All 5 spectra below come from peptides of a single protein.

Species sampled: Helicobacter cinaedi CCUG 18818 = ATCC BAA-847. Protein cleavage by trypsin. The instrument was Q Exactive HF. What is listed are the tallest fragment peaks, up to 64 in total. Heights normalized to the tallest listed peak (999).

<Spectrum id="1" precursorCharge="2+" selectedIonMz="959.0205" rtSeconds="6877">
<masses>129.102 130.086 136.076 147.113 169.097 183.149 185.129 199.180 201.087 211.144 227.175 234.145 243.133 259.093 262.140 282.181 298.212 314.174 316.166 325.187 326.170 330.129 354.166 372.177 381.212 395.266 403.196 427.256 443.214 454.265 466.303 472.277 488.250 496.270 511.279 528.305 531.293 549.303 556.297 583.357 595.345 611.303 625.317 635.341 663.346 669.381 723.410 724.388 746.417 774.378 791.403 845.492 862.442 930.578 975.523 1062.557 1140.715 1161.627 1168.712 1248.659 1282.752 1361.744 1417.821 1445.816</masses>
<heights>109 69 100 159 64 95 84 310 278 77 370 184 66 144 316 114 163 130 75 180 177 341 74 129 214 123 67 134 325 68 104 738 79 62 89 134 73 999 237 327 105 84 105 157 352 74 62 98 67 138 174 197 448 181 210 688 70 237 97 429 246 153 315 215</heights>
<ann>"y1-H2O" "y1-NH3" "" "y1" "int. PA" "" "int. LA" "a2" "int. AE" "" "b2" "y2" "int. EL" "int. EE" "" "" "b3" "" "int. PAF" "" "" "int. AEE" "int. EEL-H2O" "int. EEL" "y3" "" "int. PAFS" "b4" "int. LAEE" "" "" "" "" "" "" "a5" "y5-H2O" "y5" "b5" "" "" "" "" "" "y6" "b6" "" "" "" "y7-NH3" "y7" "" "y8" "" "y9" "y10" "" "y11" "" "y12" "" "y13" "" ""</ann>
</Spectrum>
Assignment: LLAEELSVSLAQNPAFSK
Confidence: high
Another precursor seems to contribute: RLVVDYVLPLNYPLDK, charge 2, m/z 959.05; its peaks: y2 262.140, y4 472.277, b5 583.357, y5 635.341, b6 746.417, b7 845.492, b10 1168.712, b11 1282.752, b12 1445.816

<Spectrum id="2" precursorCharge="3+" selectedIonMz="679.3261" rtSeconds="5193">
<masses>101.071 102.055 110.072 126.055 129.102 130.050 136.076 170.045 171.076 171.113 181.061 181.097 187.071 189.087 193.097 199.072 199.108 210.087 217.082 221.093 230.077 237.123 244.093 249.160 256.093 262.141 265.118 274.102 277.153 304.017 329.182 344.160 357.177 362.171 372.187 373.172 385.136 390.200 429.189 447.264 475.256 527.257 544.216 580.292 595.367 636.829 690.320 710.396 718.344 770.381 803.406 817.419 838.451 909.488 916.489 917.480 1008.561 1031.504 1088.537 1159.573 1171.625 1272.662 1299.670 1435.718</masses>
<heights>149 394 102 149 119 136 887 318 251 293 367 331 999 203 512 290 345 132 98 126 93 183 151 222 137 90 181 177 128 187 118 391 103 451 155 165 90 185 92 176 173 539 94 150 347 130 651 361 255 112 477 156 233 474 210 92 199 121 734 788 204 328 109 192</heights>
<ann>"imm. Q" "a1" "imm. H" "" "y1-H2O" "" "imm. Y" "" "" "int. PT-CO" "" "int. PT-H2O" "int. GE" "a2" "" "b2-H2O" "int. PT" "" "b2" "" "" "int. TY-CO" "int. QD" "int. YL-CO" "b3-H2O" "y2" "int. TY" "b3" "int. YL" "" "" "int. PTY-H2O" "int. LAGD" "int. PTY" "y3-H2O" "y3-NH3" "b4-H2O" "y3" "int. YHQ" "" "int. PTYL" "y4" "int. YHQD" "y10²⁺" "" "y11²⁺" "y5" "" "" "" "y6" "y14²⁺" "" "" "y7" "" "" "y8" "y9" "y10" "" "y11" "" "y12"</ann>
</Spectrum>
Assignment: ESGEPTYLAGDIIYHQDK
Confidence: high

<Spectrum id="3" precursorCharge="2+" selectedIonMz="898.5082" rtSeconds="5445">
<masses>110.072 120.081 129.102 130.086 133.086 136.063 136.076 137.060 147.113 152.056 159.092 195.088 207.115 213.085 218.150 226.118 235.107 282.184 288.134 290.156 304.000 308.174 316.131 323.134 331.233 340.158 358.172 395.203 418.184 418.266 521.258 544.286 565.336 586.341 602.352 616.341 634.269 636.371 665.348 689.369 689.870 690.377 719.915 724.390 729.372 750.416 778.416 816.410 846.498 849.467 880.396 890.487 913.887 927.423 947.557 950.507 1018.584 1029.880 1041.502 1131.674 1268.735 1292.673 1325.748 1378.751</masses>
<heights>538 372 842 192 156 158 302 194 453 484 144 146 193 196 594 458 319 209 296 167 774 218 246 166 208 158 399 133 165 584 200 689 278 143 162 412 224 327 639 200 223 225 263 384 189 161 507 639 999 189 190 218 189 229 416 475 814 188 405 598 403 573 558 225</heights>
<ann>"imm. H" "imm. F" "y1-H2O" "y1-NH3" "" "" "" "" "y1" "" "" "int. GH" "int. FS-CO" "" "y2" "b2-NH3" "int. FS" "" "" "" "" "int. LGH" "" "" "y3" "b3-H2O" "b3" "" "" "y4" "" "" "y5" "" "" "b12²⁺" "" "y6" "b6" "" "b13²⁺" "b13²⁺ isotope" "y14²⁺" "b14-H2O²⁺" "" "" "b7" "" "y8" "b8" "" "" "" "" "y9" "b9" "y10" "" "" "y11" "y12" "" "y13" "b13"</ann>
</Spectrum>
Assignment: NKDLGHLATPLAFSLAK
Confidence: high

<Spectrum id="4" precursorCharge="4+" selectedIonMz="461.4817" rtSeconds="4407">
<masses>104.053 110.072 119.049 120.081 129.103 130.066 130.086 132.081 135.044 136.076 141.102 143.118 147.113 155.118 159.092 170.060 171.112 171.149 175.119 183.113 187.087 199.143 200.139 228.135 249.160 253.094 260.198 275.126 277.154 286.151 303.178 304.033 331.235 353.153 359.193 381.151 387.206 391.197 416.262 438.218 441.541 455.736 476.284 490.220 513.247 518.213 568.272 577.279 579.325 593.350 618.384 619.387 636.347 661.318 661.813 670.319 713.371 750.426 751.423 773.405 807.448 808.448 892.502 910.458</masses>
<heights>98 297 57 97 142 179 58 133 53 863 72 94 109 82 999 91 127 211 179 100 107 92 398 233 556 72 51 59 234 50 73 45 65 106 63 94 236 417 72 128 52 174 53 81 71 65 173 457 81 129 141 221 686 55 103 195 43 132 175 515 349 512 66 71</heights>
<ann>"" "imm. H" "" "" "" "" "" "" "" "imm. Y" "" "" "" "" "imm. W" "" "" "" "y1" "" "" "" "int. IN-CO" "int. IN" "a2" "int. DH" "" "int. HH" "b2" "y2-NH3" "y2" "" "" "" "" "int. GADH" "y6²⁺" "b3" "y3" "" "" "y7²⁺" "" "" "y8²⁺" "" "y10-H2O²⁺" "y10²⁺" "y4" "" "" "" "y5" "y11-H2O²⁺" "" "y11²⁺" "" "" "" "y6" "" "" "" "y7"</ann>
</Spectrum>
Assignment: YINIWGADHHGYIQR
Confidence: high

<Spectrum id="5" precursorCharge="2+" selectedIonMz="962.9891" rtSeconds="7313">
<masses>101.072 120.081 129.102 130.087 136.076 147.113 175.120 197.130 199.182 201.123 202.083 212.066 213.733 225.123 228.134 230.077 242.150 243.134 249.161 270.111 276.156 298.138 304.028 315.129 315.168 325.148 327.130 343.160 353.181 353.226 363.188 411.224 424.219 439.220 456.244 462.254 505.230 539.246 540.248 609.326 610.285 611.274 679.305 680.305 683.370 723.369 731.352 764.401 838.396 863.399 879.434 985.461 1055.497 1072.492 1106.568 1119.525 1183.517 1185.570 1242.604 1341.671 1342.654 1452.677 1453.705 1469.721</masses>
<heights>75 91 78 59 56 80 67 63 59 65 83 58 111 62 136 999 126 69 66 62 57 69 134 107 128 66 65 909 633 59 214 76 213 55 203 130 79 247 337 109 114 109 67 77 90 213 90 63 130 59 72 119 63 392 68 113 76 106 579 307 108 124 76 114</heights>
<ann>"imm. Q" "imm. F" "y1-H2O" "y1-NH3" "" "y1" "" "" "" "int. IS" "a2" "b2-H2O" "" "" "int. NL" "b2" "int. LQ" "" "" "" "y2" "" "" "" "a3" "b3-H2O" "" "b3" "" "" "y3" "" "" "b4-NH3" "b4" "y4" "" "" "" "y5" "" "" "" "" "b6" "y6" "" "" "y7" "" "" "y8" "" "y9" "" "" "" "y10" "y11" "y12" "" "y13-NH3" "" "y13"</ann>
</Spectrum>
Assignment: DNLLQVGISFDNFVSEK
Confidence: high

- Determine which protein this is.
  Arginine--tRNA ligase (argS, A0ABN0B8T1).

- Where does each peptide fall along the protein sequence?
  NKDLGHLATPLAFSLAK (28-44), LLAEELSVSLAQNPAFSK (52-69), DNLLQVGISFDNFVSEK (228-244), ESGEPTYLAGDIIYHQDK (288-305), YINIWGADHHGYIQR (313-327).

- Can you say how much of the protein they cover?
  The peptides cover 85 of the 534 residues, i.e. 16%.